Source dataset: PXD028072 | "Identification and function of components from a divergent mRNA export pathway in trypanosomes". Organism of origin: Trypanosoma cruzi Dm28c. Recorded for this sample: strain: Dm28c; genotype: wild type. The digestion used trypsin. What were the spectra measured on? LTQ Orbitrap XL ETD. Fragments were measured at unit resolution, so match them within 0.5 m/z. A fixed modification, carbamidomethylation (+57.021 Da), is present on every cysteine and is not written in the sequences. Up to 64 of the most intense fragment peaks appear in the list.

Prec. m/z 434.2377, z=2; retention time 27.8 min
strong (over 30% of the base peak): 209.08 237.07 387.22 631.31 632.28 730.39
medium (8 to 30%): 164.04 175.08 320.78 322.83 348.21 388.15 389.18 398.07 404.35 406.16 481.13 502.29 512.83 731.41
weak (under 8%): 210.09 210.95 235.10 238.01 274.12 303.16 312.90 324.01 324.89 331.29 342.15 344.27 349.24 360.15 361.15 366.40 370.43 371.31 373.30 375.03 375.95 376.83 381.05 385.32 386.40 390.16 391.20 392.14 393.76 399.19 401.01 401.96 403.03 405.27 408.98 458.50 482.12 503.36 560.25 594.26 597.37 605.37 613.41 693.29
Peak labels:
y1 175.08
y2 274.12
y3 387.22
y4 502.29
y5 631.31
y6 730.39
b2 237.07
b4 481.13
b5 594.26
b6 693.29
b3-H2O 348.21
a2 209.08
b4 isotope 482.12
y4 isotope 503.36
y5 isotope 632.28
y6 isotope 731.41
First choice: HVEDIVR - 0.99
Modifications: none
Chemical formula: C37H62N12O12
Calculated mass: 866.4610 Da
Intensity explained: 58%
Bond coverage: 6 of 6
Neutral mass: 866.461 Da
Residues the ladder does not order: none